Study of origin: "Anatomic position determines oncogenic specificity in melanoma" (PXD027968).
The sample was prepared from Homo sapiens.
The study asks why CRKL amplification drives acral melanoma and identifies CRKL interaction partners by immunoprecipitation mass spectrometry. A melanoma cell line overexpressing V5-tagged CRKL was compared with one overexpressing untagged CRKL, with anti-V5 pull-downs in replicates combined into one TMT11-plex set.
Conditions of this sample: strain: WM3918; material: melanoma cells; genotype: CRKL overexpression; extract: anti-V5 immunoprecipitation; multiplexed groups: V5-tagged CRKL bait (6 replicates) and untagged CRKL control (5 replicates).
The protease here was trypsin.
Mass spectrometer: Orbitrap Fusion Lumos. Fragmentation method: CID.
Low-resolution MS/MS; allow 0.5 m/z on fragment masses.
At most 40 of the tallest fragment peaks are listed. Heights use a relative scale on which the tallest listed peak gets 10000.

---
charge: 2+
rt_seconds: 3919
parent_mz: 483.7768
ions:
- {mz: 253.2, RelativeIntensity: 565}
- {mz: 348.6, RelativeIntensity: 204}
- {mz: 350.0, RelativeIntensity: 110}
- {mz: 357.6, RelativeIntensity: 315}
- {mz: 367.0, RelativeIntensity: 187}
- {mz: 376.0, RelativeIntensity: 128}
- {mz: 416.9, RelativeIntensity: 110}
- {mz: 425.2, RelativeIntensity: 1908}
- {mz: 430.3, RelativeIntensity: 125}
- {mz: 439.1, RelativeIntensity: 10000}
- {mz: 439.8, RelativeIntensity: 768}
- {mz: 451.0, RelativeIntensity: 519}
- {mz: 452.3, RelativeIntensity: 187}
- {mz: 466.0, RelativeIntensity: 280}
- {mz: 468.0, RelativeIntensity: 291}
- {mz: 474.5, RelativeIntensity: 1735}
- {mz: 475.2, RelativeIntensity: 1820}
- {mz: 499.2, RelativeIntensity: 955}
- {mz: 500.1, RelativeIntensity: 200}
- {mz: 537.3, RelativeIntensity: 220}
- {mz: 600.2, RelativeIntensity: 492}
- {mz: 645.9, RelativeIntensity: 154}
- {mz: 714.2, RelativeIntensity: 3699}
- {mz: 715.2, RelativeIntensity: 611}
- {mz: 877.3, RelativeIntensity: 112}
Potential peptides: {"[+229.1629]-VGLTNYA": 0.98}
PTMs: a TMT 6/10/11-plex tag on the N-terminus
Precursor error: +0.6 ppm
Intensity explained: 34%
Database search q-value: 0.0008
Protein: Large ribosomal subunit protein uL18 (RPL5, P46777)
Residues: 90-96
Measured neutral mass: 965.539 Da
Stretches of unproven order: V1-L3, Y6-A7
Assigned peaks:
- 367.0: y3
- 451.0: y4-NH3
- 468.0: y4
- 474.5: precursor-H2O^2
- 499.2: b3
- 500.1: b3+i
- 600.2: b4
- 714.2: b5
- 715.2: b5+i